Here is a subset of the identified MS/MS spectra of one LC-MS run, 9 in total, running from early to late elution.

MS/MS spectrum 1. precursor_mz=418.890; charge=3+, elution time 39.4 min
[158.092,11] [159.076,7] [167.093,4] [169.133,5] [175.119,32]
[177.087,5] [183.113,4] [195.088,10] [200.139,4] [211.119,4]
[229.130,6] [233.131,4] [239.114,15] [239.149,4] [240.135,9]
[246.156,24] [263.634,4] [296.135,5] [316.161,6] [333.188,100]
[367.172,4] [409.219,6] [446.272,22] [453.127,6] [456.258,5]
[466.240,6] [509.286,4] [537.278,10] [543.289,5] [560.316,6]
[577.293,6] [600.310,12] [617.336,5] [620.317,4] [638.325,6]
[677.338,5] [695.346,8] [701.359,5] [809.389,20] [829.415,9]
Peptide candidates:
#1 GLTHGATGNISAR: confident, 99%
Calculated mass: 1253.6476 Da
Species: Ruegeria pomeroyi
Neutral mass: 1253.648 Da
Fragment ions:
[158.092,11][y1-NH3] [159.076,7][int(TG)] [167.093,4][int(HG-CO)] [169.133,5][unknown] [175.119,32][y1]
[177.087,5][unknown] [183.113,4][unknown] [195.088,10][int(HG)] [200.139,4][unknown] [211.119,4][int(TH-CO)]
[229.130,6][y2-NH3] [233.131,4][unknown] [239.114,15][int(TH)] [239.149,4][unknown] [240.135,9][unknown]
[246.156,24][y2] [263.634,4][unknown] [296.135,5][int(THG)] [316.161,6][y3-NH3] [333.188,100][y3]
[367.172,4][int(THGA)] [409.219,6][b4] [446.272,22][y4] [453.127,6][unknown] [456.258,5][unknown]
[466.240,6][b5] [509.286,4][a6] [537.278,10][b6] [543.289,5][y5-NH3] [560.316,6][y5]
[577.293,6][unknown] [600.310,12][y6-NH3] [617.336,5][y6] [620.317,4][b7-H2O] [638.325,6][b7]
[677.338,5][b8-H2O] [695.346,8][b8] [701.359,5][y7-NH3] [809.389,20][b9] [829.415,9][y9-NH3]

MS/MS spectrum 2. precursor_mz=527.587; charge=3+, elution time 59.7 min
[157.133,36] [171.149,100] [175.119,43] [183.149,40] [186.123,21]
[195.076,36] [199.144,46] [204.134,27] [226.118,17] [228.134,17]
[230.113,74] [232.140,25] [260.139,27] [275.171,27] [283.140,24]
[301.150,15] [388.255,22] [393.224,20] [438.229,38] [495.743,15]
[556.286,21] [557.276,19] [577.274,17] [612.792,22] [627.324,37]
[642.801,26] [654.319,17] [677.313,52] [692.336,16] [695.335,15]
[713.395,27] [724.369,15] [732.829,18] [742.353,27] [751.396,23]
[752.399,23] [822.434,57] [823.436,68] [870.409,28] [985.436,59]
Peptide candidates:
#1 VQEAYDAMVRGEGR: confident, 99%
Calculated mass: 1579.7413 Da
Species: Ruegeria pomeroyi
Neutral mass: 1579.739 Da
Fragment ions:
[157.133,36][unknown] [171.149,100][unknown] [175.119,43][y1] [183.149,40][unknown] [186.123,21][unknown]
[195.076,36][unknown] [199.144,46][unknown] [204.134,27][unknown] [226.118,17][unknown] [228.134,17][b2]
[230.113,74][unknown] [232.140,25][y2] [260.139,27][unknown] [275.171,27][unknown] [283.140,24][unknown]
[301.150,15][unknown] [388.255,22][unknown] [393.224,20][unknown] [438.229,38][y8 2+] [495.743,15][y9 2+]
[556.286,21][unknown] [557.276,19][y5-NH3] [577.274,17][y10 2+] [612.792,22][y11 2+] [627.324,37][unknown]
[642.801,26][unknown] [654.319,17][unknown] [677.313,52][y12 2+] [692.336,16][unknown] [695.335,15][unknown]
[713.395,27][unknown] [724.369,15][unknown] [732.829,18][y13-NH3 2+] [742.353,27][unknown] [751.396,23][unknown]
[752.399,23][unknown] [822.434,57][unknown] [823.436,68][unknown] [870.409,28][unknown] [985.436,59][unknown]
Probably mixed in: TQASFELAGK [z=2] - y2 (204.134), b2 (230.113), y3 (275.171), b3 (301.150), y4 (388.255), y7 (751.396), y8 (822.434)

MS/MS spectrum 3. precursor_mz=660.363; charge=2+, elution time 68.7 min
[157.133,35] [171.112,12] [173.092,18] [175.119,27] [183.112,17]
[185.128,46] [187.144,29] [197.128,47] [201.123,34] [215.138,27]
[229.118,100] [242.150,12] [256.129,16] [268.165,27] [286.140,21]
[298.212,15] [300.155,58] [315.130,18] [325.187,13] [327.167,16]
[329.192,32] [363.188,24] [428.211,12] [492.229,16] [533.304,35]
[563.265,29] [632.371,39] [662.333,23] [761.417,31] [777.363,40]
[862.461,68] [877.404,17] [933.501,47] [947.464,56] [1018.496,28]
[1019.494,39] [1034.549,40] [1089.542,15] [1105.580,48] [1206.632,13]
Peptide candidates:
#1 LTATATEVSLTGR: confident, 99%
Calculated mass: 1318.7092 Da
Species: Ruegeria pomeroyi
Neutral mass: 1318.711 Da
Fragment ions:
[157.133,35][unknown] [171.112,12][unknown] [173.092,18][unknown] [175.119,27][y1] [183.112,17][unknown]
[185.128,46][unknown] [187.144,29][a2] [197.128,47][b2-H2O] [201.123,34][unknown] [215.138,27][b2]
[229.118,100][unknown] [242.150,12][unknown] [256.129,16][unknown] [268.165,27][b3-H2O] [286.140,21][unknown]
[298.212,15][unknown] [300.155,58][unknown] [315.130,18][unknown] [325.187,13][unknown] [327.167,16][unknown]
[329.192,32][unknown] [363.188,24][unknown] [428.211,12][unknown] [492.229,16][unknown] [533.304,35][y5]
[563.265,29][unknown] [632.371,39][y6] [662.333,23][unknown] [761.417,31][y7] [777.363,40][unknown]
[862.461,68][y8] [877.404,17][unknown] [933.501,47][y9] [947.464,56][unknown] [1018.496,28][unknown]
[1019.494,39][unknown] [1034.549,40][y10] [1089.542,15][unknown] [1105.580,48][y11] [1206.632,13][y12]

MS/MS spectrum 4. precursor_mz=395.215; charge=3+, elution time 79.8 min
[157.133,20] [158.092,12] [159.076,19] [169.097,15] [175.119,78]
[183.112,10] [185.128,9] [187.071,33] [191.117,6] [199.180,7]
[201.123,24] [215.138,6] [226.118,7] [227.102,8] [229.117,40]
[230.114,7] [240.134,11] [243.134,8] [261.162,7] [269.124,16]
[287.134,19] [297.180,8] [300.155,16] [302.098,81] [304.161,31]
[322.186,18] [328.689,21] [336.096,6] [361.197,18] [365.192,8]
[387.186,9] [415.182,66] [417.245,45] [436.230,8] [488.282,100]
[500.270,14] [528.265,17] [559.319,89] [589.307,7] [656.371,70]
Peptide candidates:
#1 IDADLPAAIER: confident, 99%
Calculated mass: 1182.6245 Da
Species: Ruegeria pomeroyi
Neutral mass: 1182.623 Da
Fragment ions:
[157.133,20][int(AI-CO)] [158.092,12][y1-NH3] [159.076,19][int(DA-CO)] [169.097,15][int(PA)] [175.119,78][y1]
[183.112,10][unknown] [185.128,9][int(AI)] [187.071,33][int(DA)] [191.117,6][unknown] [199.180,7][unknown]
[201.123,24][a2] [215.138,6][int(IE-CO)] [226.118,7][unknown] [227.102,8][unknown] [229.117,40][b2]
[230.114,7][unknown] [240.134,11][int(PAA)] [243.134,8][int(IE)] [261.162,7][unknown] [269.124,16][unknown]
[287.134,19][y2-NH3] [297.180,8][unknown] [300.155,16][b3] [302.098,81][int(DAD)] [304.161,31][y2]
[322.186,18][unknown] [328.689,21][y6 2+] [336.096,6][unknown] [361.197,18][unknown] [365.192,8][unknown]
[387.186,9][a4] [415.182,66][b4] [417.245,45][y3] [436.230,8][unknown] [488.282,100][y4]
[500.270,14][a5] [528.265,17][b5] [559.319,89][y5] [589.307,7][unknown] [656.371,70][y6]

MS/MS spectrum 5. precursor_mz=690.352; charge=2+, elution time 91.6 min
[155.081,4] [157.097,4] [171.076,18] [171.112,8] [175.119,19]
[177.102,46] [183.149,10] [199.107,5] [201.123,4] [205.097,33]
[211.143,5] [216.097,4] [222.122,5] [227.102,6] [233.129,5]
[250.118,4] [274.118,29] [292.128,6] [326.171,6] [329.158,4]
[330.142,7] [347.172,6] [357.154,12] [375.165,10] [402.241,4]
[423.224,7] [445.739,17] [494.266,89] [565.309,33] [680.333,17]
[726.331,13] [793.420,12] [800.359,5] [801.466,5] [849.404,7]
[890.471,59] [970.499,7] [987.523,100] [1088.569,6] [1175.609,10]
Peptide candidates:
#1 GFSTPPIDYINR: confident, 99%
Calculated mass: 1378.6881 Da
Species: Ruegeria pomeroyi
Neutral mass: 1378.689 Da
Fragment ions:
[155.081,4][unknown] [157.097,4][unknown] [171.076,18][unknown] [171.112,8][int(TP-CO)] [175.119,19][y1]
[177.102,46][a2] [183.149,10][int(PI-CO)] [199.107,5][int(TP)] [201.123,4][unknown] [205.097,33][b2]
[211.143,5][int(PI)] [216.097,4][unknown] [222.122,5][unknown] [227.102,6][unknown] [233.129,5][unknown]
[250.118,4][unknown] [274.118,29][b3-H2O] [292.128,6][b3] [326.171,6][int(PID)] [329.158,4][unknown]
[330.142,7][unknown] [347.172,6][unknown] [357.154,12][unknown] [375.165,10][b4-H2O] [402.241,4][y3]
[423.224,7][int(PPID)] [445.739,17][y7 2+] [494.266,89][y8 2+] [565.309,33][y4] [680.333,17][y5]
[726.331,13][unknown] [793.420,12][y6] [800.359,5][unknown] [801.466,5][unknown] [849.404,7][unknown]
[890.471,59][y7] [970.499,7][y8-NH3] [987.523,100][y8] [1088.569,6][y9] [1175.609,10][y10]

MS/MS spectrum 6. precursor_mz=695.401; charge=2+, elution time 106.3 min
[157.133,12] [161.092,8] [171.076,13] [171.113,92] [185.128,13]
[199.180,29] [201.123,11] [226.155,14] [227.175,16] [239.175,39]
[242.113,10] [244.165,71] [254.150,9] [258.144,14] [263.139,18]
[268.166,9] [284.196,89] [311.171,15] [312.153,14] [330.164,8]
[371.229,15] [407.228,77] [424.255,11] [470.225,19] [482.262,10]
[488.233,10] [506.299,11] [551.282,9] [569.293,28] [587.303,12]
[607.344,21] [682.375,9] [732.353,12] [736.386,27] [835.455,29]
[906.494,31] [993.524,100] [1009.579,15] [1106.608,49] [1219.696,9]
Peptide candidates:
#1 VAILSAVETVYPK: confident, 99%
Calculated mass: 1388.7915 Da
Species: Ruegeria pomeroyi
Neutral mass: 1388.787 Da
Fragment ions:
[157.133,12][int(AI-CO)] [161.092,8][unknown] [171.076,13][unknown] [171.113,92][b2] [185.128,13][int(AI)]
[199.180,29][int(IL-CO)] [201.123,11][int(LS)] [226.155,14][y2-H2O] [227.175,16][int(IL)] [239.175,39][unknown]
[242.113,10][unknown] [244.165,71][y2] [254.150,9][unknown] [258.144,14][int(SAV)] [263.139,18][int(VY)]
[268.166,9][unknown] [284.196,89][b3] [311.171,15][unknown] [312.153,14][int(VET-H2O)] [330.164,8][int(VET)]
[371.229,15][int(LSAV)] [407.228,77][y3] [424.255,11][unknown] [470.225,19][unknown] [482.262,10][unknown]
[488.233,10][unknown] [506.299,11][y4] [551.282,9][unknown] [569.293,28][unknown] [587.303,12][unknown]
[607.344,21][y5] [682.375,9][unknown] [732.353,12][unknown] [736.386,27][y6] [835.455,29][y7]
[906.494,31][y8] [993.524,100][y9] [1009.579,15][unknown] [1106.608,49][y10] [1219.696,9][y11]

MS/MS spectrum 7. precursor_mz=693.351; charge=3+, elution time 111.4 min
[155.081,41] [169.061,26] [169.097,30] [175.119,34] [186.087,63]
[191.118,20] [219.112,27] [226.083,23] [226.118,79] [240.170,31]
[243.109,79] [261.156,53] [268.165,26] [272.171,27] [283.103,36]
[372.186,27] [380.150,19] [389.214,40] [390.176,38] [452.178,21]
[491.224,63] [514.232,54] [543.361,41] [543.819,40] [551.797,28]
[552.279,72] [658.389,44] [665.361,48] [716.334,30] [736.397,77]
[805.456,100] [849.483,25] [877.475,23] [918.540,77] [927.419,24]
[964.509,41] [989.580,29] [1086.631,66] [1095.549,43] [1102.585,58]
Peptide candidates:
#1 NQFTPQPGIMDIALYQGGK: confident, 99%
Calculated mass: 2077.0303 Da
Species: Ruegeria pomeroyi
Neutral mass: 2077.031 Da
Fragment ions:
[155.081,41][unknown] [169.061,26][unknown] [169.097,30][unknown] [175.119,34][unknown] [186.087,63][unknown]
[191.118,20][unknown] [219.112,27][unknown] [226.083,23][b2-NH3] [226.118,79][unknown] [240.170,31][unknown]
[243.109,79][b2] [261.156,53][y3] [268.165,26][int(PGI)] [272.171,27][unknown] [283.103,36][unknown]
[372.186,27][y4-NH3] [380.150,19][unknown] [389.214,40][y4] [390.176,38][b3] [452.178,21][unknown]
[491.224,63][b4] [514.232,54][int(PGIMD)] [543.361,41][unknown] [543.819,40][unknown] [551.797,28][unknown]
[552.279,72][y5] [658.389,44][unknown] [665.361,48][y6] [716.334,30][b6] [736.397,77][y7]
[805.456,100][unknown] [849.483,25][y8] [877.475,23][unknown] [918.540,77][unknown] [927.419,24][unknown]
[964.509,41][y9] [989.580,29][unknown] [1086.631,66][unknown] [1095.549,43][y10] [1102.585,58][unknown]
Probably mixed in: EGNPALFDALIAR [z=2] - y1 (175.119), y5 (543.361), y6 (658.389), y7 (805.456), y8 (918.540), y9 (989.580), y10 (1086.631)

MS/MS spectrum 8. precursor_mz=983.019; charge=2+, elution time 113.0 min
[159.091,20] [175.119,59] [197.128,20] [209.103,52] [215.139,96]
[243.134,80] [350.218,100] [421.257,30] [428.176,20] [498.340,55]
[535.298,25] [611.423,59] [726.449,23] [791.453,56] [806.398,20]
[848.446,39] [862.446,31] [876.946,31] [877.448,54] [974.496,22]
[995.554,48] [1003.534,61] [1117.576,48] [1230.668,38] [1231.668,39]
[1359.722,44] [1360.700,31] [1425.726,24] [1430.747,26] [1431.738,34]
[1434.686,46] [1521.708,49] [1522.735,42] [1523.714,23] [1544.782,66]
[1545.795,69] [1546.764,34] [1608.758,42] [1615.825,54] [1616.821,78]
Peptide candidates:
#1 IVHANAELNPDLFWAVR: confident, 99%
Calculated mass: 1964.0268 Da
Species: Ruegeria pomeroyi
Neutral mass: 1964.023 Da
Fragment ions:
[159.091,20][immonium W] [175.119,59][y1] [197.128,20][unknown] [209.103,52][int(HA)] [215.139,96][unknown]
[243.134,80][unknown] [350.218,100][b3] [421.257,30][b4] [428.176,20][unknown] [498.340,55][unknown]
[535.298,25][b5] [611.423,59][unknown] [726.449,23][unknown] [791.453,56][y6] [806.398,20][unknown]
[848.446,39][b8] [862.446,31][unknown] [876.946,31][y15 2+] [877.448,54][y15 2+ iso1] [974.496,22][precursor-NH3 2+]
[995.554,48][unknown] [1003.534,61][y8] [1117.576,48][y9] [1230.668,38][y10] [1231.668,39][y10 iso1]
[1359.722,44][y11] [1360.700,31][unknown] [1425.726,24][unknown] [1430.747,26][y12] [1431.738,34][y12 iso1]
[1434.686,46][unknown] [1521.708,49][unknown] [1522.735,42][unknown] [1523.714,23][unknown] [1544.782,66][y13]
[1545.795,69][y13 iso1] [1546.764,34][unknown] [1608.758,42][unknown] [1615.825,54][y14] [1616.821,78][y14 iso1]
Probably mixed in: ELLSSYDYPGDDIPIIR [z=2] - b2 (243.134), y4 (498.340), y5 (611.423), y6 (726.449), y9 (995.554)

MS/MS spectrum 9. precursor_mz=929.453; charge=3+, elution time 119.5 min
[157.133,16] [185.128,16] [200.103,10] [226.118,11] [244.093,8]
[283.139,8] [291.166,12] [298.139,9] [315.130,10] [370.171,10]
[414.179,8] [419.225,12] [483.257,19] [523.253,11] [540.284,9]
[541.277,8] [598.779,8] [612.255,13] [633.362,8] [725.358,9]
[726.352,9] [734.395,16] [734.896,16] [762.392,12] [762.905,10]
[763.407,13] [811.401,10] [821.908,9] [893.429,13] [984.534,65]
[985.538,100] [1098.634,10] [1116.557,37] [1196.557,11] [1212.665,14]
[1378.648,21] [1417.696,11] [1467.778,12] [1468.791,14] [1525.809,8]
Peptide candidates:
#1 GPKAEEAQAAGADIVGAEDLMETIQSGK: fairly confident, 90%
Calculated mass: 2785.3440 Da
Species: Ruegeria pomeroyi
Neutral mass: 2785.337 Da
Fragment ions:
[157.133,16][unknown] [185.128,16][unknown] [200.103,10][int(AAG)] [226.118,11][unknown] [244.093,8][int(GAD)]
[283.139,8][unknown] [291.166,12][y3] [298.139,9][b6-NH3 2+] [315.130,10][int(AGAD)] [370.171,10][unknown]
[414.179,8][unknown] [419.225,12][y4] [483.257,19][b5] [523.253,11][unknown] [540.284,9][unknown]
[541.277,8][b12 2+] [598.779,8][b13 2+] [612.255,13][unknown] [633.362,8][y6] [725.358,9][unknown]
[726.352,9][unknown] [734.395,16][unknown] [734.896,16][unknown] [762.392,12][y7] [762.905,10][unknown]
[763.407,13][unknown] [811.401,10][b8] [821.908,9][unknown] [893.429,13][y8] [984.534,65][unknown]
[985.538,100][unknown] [1098.634,10][unknown] [1116.557,37][unknown] [1196.557,11][b13] [1212.665,14][unknown]
[1378.648,21][y13] [1417.696,11][unknown] [1467.778,12][unknown] [1468.791,14][unknown] [1525.809,8][unknown]

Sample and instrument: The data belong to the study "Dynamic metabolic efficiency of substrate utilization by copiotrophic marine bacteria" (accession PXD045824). Species in the dataset: Alteromonas macleodii and Ruegeria pomeroyi DSS-3. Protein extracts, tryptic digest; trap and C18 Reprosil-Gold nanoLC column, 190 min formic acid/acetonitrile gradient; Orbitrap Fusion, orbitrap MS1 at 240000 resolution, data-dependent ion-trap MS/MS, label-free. Recorded for this sample: strain: DSS-3; material: cells; medium: acetate. Digestion was done with trypsin. Instrument: Orbitrap Fusion.